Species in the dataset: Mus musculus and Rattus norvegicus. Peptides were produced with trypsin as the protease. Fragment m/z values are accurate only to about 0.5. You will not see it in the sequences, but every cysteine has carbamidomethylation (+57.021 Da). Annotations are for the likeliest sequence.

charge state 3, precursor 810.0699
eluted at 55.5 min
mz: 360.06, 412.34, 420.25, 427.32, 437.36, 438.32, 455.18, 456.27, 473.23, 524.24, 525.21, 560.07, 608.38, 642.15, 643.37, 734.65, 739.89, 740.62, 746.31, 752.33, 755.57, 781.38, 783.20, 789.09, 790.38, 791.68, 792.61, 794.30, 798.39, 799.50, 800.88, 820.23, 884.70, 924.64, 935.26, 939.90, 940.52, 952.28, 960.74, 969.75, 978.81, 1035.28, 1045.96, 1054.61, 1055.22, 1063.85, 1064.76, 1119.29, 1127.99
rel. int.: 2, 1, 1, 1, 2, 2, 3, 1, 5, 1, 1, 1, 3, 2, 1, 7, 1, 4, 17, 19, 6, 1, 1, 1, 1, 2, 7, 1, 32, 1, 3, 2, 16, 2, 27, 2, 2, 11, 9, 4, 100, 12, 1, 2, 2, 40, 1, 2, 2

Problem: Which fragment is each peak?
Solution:
455.18 → b5-H2O+
473.23 → b5+
608.38 → y5+
746.31 → y21-H2O+++ or y14-H2O++
752.33 → y21+++
755.57 → y14++
884.70 → y16++
924.64 → y8+
935.26 → y17++
978.81 → y18++
1035.28 → y19++
1063.85 → y20++
1127.99 → y21++

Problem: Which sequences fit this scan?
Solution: SSQGLSTEENLSASITSQPVHQK (prob. 99%)

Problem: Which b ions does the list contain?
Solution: b5.

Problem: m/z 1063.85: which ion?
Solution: m/z: 1063.85 | Ion: y20++ | Description: the last 20 residues (GLSTEENLSASITSQPVHQK), charge 2+

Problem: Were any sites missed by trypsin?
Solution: None present.